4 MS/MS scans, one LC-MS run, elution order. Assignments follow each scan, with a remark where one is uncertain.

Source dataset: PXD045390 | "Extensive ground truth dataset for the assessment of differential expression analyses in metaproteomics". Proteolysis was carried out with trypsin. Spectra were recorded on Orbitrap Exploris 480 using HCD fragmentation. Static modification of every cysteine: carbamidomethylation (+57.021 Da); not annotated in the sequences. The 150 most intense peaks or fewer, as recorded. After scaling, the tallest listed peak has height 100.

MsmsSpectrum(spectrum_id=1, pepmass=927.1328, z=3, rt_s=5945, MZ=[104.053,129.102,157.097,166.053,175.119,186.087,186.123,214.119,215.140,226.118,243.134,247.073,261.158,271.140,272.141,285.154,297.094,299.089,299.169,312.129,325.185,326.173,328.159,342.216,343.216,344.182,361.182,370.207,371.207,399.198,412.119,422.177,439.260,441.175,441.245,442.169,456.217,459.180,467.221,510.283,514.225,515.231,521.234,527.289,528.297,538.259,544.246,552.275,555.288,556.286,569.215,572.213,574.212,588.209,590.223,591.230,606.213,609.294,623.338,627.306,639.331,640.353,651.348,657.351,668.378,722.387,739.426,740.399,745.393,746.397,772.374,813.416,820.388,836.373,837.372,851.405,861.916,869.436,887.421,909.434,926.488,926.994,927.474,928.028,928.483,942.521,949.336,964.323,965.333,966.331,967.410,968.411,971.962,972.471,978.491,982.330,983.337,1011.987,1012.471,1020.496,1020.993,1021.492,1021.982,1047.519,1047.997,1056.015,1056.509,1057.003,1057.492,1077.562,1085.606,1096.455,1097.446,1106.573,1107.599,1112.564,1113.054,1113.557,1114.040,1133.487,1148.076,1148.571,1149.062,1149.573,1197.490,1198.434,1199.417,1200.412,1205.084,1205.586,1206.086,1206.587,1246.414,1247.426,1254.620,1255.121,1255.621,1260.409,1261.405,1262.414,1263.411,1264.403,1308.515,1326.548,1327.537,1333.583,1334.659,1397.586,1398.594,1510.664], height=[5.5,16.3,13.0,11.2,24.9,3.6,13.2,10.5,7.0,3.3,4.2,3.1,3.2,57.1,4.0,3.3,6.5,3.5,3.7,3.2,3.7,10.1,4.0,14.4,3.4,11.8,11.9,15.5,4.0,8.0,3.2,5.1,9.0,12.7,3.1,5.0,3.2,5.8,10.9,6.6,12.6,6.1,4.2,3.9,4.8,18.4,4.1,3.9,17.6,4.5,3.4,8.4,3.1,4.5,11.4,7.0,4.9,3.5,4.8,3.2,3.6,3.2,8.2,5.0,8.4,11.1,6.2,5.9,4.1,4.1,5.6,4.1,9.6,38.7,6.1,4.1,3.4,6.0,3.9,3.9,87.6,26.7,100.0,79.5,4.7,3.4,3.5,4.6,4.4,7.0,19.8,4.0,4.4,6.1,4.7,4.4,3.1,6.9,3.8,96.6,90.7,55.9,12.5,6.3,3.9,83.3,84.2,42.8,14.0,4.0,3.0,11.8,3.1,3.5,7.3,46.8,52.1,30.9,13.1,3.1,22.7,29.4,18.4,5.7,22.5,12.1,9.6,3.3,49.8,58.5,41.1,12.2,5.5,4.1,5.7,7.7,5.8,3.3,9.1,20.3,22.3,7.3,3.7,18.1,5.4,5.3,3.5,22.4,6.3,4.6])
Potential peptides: {"GVNVNAIAPGYFVTNNTTALREDADR as its M+1 isotope": "fairly confident, 90%"}
Annotated peaks: 129.102 (a_2); 157.097 (b_2); 175.119 (y_1); 186.087 (internal NA); 186.123 (internal VN-CO); 214.119 (internal VN); 226.118 (internal APG); 271.140 (b_3); 272.141 (b_3 M+1); 285.154 (internal VNA); 299.169 (internal NAI); 328.159 (internal NVN); 361.182 (y_3); 370.207 (b_4); 371.207 (b_4 M+1); 399.198 (internal NVNA); 459.180 (y_4-NH3); 467.221 (b_5-NH3); 527.289 (a_6); 528.297 (a_6 M+1); 538.259 (b_6-NH3); 555.288 (b_6); 651.348 (b_7-NH3); 668.378 (b_7); 722.387 (b_8-NH3); 861.916 (y_15 2+); 971.962 (y_17 2+); 972.471 (y_17 2+ M+1); 1011.987 (y_18-NH3 2+); 1020.496 (y_18 2+); 1020.993 (y_18 2+ M+1); 1021.492 (y_18 2+ M+2); 1047.519 (y_19-NH3 2+); 1056.015 (y_19 2+); 1056.509 (y_19 2+ M+1); 1057.003 (y_19 2+ M+2); 1112.564 (y_20 2+); 1148.076 (y_21 2+); 1148.571 (y_21 2+ M+1); 1205.084 (y_22 2+); 1205.586 (y_22 2+ M+1); 1206.086 (y_22 2+ M+2); 1206.587 (y_22 2+ M+3); 1254.620 (y_23 2+); 1255.121 (y_23 2+ M+1); 1255.621 (y_23 2+ M+2)

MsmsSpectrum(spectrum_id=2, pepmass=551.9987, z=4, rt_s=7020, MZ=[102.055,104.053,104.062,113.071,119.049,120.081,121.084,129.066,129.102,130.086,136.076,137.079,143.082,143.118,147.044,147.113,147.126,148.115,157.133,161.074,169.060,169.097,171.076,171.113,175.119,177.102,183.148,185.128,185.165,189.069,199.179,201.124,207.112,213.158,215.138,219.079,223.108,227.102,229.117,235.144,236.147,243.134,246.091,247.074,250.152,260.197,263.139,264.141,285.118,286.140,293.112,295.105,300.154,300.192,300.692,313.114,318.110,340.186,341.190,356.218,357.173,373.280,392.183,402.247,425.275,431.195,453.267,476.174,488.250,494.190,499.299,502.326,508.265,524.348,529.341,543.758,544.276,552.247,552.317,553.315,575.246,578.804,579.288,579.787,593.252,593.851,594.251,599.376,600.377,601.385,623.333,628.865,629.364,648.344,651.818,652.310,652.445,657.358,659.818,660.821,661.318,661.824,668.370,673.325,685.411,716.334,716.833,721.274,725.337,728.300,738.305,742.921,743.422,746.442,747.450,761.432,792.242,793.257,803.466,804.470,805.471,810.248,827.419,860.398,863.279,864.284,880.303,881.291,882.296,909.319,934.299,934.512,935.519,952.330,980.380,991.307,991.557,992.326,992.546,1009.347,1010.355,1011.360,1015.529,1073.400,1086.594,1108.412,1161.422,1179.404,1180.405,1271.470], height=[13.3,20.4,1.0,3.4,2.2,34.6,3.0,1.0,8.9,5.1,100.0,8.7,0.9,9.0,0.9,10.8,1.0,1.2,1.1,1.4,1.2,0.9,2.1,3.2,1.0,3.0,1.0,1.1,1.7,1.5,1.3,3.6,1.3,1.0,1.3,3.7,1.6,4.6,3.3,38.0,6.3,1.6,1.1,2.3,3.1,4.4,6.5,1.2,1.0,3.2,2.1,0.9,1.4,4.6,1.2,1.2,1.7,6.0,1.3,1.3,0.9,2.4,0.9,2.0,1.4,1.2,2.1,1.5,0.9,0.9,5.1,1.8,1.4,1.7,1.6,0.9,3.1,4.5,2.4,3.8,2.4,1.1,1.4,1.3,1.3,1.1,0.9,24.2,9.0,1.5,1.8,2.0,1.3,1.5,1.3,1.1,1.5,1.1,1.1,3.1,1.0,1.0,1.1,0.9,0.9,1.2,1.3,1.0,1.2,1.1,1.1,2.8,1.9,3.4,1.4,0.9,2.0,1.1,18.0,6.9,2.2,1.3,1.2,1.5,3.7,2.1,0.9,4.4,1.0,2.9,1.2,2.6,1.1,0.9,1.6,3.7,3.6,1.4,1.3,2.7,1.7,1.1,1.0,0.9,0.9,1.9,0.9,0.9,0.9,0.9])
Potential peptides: {"YVEGGSYEYAAGMGFPELIK, carrying an aluminium ion in place of three protons (+23.958 Da) at an undetermined site": "fairly confident, 90%"}
Annotated peaks: 102.055 (imm E); 104.053 (imm M); 120.081 (imm F); 121.084 (imm F M+1); 129.066 (internal AG); 129.102 (y_1-H2O); 130.086 (y_1-NH3); 136.076 (imm Y); 137.079 (imm Y M+1); 143.082 (internal AA); 147.113 (y_1); 148.115 (y_1 M+1); 161.074 (internal GM-CO); 189.069 (internal GM); 201.124 (internal VE-CO); 215.138 (internal EL-CO); 227.102 (internal PE); 229.117 (internal VE); 235.144 (a_2); 236.147 (a_2 M+1); 243.134 (internal EL); 246.091 (internal GMG); 260.197 (y_2); 263.139 (b_2); 264.141 (b_2 M+1); 286.140 (internal VEG); 300.192 (y_5 2+); 300.692 (y_5 2+ M+1); 340.186 (internal PEL); 341.190 (internal PEL M+1); 356.218 (internal ELI); 373.280 (y_3); 392.183 (b_3); 431.195 (b_4-H2O); 453.267 (internal PELI); 502.326 (y_4); 575.246 (b_6-H2O); 593.252 (b_6); 594.251 (b_6 M+1); 599.376 (y_5); 600.377 (y_5 M+1); 601.385 (y_5 M+2); 716.334 (y_13-H2O 2+); 716.833 (y_13-H2O 2+ M+1); 725.337 (y_13 2+); 738.305 (b_7-H2O); 746.442 (y_6); 747.450 (y_6 M+1); 803.466 (y_7); 804.470 (y_7 M+1); 805.471 (y_7 M+2); 909.319 (b_8); 934.512 (y_8); 935.519 (y_8 M+1); 1271.470 (b_12)

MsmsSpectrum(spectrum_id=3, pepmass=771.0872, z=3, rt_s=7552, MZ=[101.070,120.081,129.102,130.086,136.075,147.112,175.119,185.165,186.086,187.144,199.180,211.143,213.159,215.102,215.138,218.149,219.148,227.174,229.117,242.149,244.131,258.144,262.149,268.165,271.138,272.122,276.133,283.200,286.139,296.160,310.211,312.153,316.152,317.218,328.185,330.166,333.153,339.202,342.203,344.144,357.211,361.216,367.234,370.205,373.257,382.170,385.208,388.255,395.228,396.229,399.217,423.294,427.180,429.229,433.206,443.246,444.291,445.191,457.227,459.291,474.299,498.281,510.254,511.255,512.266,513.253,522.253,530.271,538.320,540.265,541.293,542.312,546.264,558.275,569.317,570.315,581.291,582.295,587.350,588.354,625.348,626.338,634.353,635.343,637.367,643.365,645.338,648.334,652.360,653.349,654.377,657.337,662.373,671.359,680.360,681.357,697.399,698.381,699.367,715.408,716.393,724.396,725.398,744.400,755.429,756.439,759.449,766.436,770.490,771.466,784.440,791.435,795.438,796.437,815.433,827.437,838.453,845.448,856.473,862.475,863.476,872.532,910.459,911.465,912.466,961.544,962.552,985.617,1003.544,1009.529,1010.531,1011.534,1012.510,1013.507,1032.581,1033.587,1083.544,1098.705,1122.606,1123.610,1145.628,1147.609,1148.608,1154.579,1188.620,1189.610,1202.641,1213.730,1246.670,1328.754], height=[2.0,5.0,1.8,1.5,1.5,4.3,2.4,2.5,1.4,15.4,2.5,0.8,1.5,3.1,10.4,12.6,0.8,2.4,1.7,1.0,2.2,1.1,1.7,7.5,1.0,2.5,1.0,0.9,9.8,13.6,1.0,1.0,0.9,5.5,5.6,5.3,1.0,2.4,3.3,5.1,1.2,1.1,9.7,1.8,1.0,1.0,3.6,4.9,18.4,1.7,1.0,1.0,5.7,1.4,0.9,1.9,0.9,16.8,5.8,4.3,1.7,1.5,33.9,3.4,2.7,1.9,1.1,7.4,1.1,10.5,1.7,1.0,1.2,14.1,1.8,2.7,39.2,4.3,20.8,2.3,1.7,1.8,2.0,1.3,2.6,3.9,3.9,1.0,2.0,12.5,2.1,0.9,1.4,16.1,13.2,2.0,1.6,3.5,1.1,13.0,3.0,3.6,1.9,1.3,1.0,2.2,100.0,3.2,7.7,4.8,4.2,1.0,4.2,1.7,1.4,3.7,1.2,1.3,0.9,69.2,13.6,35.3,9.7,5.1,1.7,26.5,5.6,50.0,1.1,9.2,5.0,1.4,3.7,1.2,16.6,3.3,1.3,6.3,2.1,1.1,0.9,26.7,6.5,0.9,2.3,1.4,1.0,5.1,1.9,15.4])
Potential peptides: {"LLDAQLTTFGQIVDASYLVSR as its M+1 isotope": "fairly confident, 90%"}
Annotated peaks: 101.070 (imm Q); 120.081 (imm F); 136.075 (imm Y); 175.119 (y_1); 199.180 (a_2); 227.174 (b_2); 262.149 (y_2); 342.203 (b_3); 361.216 (y_3); 395.228 (b_4-H2O); 396.229 (b_4-H2O M+1); 474.299 (y_4); 541.293 (b_5); 637.367 (y_5); 645.338 (y_12-H2O 2+); 654.377 (b_6); 724.396 (y_6); 725.398 (y_6 M+1); 755.429 (b_7); 756.439 (b_7 M+1); 795.438 (y_7); 796.437 (y_7 M+1); 838.453 (b_8-H2O); 856.473 (b_8); 910.459 (y_8); 911.465 (y_8 M+1); 912.466 (y_8 M+2); 1003.544 (b_9); 1009.529 (y_9); 1010.531 (y_9 M+1); 1011.534 (y_9 M+2); 1122.606 (y_10); 1123.610 (y_10 M+1); 1188.620 (b_11)

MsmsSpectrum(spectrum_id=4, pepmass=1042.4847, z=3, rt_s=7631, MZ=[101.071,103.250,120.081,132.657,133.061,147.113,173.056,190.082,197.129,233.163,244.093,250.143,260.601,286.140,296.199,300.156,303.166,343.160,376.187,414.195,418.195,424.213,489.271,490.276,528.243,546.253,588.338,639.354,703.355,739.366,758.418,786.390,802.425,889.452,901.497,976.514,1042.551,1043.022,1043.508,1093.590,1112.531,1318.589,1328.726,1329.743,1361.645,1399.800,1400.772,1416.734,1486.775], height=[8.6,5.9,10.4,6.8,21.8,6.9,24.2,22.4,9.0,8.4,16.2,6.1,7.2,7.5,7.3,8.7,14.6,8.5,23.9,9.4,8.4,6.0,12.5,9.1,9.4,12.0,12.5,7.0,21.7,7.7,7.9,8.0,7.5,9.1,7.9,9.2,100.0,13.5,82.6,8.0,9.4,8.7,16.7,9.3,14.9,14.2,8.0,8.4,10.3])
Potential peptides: {"FLDIVN[Deamidated]SVSSTVSGVADDANDTSNAVQDLGN": "tentative, 55%", "FLDIVNSVSSTVSGVADDANDTSN[Deamidated]AVQDLGN": "doubtful, 15%", "FLDIVNSVSSTVSGVADDAN[Deamidated]DTSNAVQDLGN": "doubtful, 10%"}
Annotated peaks for the leading candidate: 101.071 (imm Q); 120.081 (imm F); 133.061 (y_1); 173.056 (y_2-NH3); 190.082 (y_2); 233.163 (a_2); 244.093 (internal QD); 286.140 (y_3-NH3); 303.166 (y_3); 343.160 (internal VQD); 376.187 (b_3); 418.195 (y_4); 489.271 (b_4); 528.243 (y_5-H2O); 546.253 (y_5); 588.338 (b_5); 1318.589 (y_13)